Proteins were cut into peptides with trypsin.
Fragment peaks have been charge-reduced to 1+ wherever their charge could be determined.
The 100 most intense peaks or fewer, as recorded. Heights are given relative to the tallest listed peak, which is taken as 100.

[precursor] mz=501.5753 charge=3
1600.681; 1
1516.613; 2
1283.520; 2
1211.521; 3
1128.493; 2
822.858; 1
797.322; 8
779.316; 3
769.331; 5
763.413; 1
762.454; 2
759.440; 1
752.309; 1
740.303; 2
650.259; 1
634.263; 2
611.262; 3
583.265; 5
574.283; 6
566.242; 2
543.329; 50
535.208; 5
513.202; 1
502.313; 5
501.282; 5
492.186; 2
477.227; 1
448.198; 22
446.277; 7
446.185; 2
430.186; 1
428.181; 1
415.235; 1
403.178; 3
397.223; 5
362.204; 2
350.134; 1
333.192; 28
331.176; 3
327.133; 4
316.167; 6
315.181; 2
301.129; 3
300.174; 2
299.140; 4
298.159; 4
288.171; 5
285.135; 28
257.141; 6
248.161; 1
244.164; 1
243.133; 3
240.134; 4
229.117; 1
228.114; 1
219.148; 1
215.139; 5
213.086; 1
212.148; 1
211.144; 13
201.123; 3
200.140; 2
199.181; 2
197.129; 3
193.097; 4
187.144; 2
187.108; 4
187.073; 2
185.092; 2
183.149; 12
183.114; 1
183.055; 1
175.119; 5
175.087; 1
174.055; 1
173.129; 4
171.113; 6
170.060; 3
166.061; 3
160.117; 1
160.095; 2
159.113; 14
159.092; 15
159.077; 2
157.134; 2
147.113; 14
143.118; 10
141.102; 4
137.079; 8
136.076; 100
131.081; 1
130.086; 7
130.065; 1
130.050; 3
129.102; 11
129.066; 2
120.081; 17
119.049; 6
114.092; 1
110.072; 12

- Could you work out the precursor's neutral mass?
  Applying (m/z − 1.00728) × 3 yields 1501.704 Da.

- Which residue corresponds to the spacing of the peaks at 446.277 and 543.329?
  That is a gap of 97.052, so it matches proline (P) (residue mass 97.053).

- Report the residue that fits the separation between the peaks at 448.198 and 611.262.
  A difference of 163.064 is observed; it matches tyrosine (Y), residue mass 163.063.

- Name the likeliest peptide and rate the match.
  FHYYEGYPLWK, probability 0.99

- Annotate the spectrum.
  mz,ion
147.11,y1 +K
333.19,y2 +W
446.28,y3 +L
543.33,y4 +P
763.41,y6 +GY
285.14,b2 +FH
448.20,b3 +Y
611.26,b4 +Y
740.30,b5 +E
797.32,b6 +G
129.10,y1-18
130.09,y1-17
315.18,y2-18
316.17,y2-17
430.19,b3-18
779.32,b6-18
257.14,a2
583.27,a4
769.33,a6
159.08,internal-EG-28
183.15,internal-PL-28
187.07,internal-EG
211.14,internal-PL
299.14,internal-YY-28
301.13,internal-HY
327.13,internal-YY
350.13,internal-YEG
397.22,internal-PLW
513.20,internal-YYEG
110.07,immonium H
120.08,immonium F
136.08,immonium Y
159.09,immonium W
137.08,immonium Y 13C
160.10,immonium W 13C
212.15,internal-PL 13C

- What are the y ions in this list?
  y1, y2, y3, y4 and y6.

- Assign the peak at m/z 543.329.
  m/z 543.329 is labelled y4, which refers to the last 4 residues (PLWK), charge 1+.